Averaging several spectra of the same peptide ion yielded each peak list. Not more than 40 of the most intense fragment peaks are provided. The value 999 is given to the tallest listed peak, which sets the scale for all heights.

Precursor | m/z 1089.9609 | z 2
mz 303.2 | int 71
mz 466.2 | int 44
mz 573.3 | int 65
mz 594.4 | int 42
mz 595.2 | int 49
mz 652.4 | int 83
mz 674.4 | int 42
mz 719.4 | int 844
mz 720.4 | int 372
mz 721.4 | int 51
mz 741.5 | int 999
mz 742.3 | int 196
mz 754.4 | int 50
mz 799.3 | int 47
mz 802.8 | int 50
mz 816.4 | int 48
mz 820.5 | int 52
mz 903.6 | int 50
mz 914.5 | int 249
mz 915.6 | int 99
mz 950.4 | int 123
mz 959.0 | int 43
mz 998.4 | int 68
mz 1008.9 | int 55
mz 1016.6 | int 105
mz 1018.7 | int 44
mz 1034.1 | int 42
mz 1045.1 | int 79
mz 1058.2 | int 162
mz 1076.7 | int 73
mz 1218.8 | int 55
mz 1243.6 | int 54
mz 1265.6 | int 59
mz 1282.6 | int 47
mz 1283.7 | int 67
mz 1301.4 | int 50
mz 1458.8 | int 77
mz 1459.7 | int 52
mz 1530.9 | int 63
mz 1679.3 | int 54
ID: M[+15.9949]PGGGFSAGTGGGNTFDGEYQR
Assignment confidence: good
Close rivals: none found
Mods: oxidation on M1; Molecular formula: C91H131N27O34S; Calculated mass: 2177.9072 Da; Matched intensity: 22%; Bond coverage: 7 of 21; Taxon: Escherichia coli
Peak assignments:
mz 303.2 | int 71 | annotation y_2
mz 466.2 | int 44 | annotation none
mz 573.3 | int 65 | annotation none
mz 594.4 | int 42 | annotation none
mz 595.2 | int 49 | annotation y_4
mz 652.4 | int 83 | annotation y_5
mz 674.4 | int 42 | annotation none
mz 719.4 | int 844 | annotation none
mz 720.4 | int 372 | annotation none
mz 721.4 | int 51 | annotation none
mz 741.5 | int 999 | annotation none
mz 742.3 | int 196 | annotation none
mz 754.4 | int 50 | annotation none
mz 799.3 | int 47 | annotation none
mz 802.8 | int 50 | annotation none
mz 816.4 | int 48 | annotation none
mz 820.5 | int 52 | annotation none
mz 903.6 | int 50 | annotation none
mz 914.5 | int 249 | annotation y_7
mz 915.6 | int 99 | annotation y_7 M+1
mz 950.4 | int 123 | annotation none
mz 959.0 | int 43 | annotation y_20-H2O++
mz 998.4 | int 68 | annotation none
mz 1008.9 | int 55 | annotation none
mz 1016.6 | int 105 | annotation y_21++
mz 1018.7 | int 44 | annotation none
mz 1034.1 | int 42 | annotation none
mz 1045.1 | int 79 | annotation none
mz 1058.2 | int 162 | annotation none
mz 1076.7 | int 73 | annotation none
mz 1218.8 | int 55 | annotation none
mz 1243.6 | int 54 | annotation y_11
mz 1265.6 | int 59 | annotation b_15
mz 1282.6 | int 47 | annotation y_12-H2O
mz 1283.7 | int 67 | annotation y_12-NH3
mz 1301.4 | int 50 | annotation none
mz 1458.8 | int 77 | annotation y_14
mz 1459.7 | int 52 | annotation y_14 M+1
mz 1530.9 | int 63 | annotation none
mz 1679.3 | int 54 | annotation none

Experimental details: Species sampled: Escherichia coli. Fragmentation | HCD. Fragments were measured at unit resolution, so match them within 0.5 m/z.